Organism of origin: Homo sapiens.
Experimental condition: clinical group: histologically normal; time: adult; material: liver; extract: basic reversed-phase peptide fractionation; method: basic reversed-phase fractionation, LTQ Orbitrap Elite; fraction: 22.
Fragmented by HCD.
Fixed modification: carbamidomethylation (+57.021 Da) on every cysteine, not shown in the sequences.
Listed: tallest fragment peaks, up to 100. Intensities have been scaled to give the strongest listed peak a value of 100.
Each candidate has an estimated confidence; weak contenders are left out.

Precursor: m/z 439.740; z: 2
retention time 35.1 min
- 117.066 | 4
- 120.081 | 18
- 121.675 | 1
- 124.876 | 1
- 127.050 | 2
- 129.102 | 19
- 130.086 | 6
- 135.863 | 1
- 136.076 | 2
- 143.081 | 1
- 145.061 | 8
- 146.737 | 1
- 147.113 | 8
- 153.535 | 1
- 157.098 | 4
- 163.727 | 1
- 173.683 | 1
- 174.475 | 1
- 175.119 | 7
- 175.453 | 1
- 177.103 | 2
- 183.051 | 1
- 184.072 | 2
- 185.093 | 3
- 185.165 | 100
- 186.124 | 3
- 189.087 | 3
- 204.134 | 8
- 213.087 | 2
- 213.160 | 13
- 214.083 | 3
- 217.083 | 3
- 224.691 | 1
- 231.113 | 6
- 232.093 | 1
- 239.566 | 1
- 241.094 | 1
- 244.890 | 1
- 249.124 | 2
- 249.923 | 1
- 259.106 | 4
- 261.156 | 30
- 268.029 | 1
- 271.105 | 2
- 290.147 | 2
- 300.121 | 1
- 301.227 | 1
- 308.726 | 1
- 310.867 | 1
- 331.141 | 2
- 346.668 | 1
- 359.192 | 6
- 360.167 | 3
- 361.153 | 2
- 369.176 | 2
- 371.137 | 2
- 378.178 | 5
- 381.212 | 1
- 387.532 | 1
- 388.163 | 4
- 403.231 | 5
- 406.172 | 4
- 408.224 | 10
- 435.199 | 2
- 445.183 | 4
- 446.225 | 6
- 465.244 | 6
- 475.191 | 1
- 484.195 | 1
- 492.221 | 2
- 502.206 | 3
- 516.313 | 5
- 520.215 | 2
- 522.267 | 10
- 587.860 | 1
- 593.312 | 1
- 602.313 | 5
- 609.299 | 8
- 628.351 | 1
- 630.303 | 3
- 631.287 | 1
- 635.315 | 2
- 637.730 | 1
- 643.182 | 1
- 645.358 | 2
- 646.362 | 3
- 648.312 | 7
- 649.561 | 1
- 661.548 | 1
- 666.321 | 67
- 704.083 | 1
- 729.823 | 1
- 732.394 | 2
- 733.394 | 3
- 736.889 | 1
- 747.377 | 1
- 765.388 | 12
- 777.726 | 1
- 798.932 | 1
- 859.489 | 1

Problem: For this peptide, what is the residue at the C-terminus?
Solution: That is lysine (K).

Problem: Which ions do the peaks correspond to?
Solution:
  147.113 y1
  204.134 y2
  261.156 y3
  408.224 y4
  465.244 y5
  522.267 y6
  609.299 y7
  666.321 y8
  765.388 y9
  213.160 b2
  129.102 y1-H2O
  130.086 y1-NH3
  186.124 y2-H2O
  648.312 y8-H2O
  747.377 y9-H2O
  185.165 a2
  117.066 internal-GS-CO
  127.050 internal-GS-H2O
  145.061 internal-GS
  157.098 internal-VG
  259.106 internal-GSGG
  120.081 imm(F)

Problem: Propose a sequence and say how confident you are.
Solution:
- LVGSGGFGGK | 99%

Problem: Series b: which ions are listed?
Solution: b2.

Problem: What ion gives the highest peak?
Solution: The m/z 185.165 peak is a2, meaning the first 2 residues (LV), charge 1+, minus CO.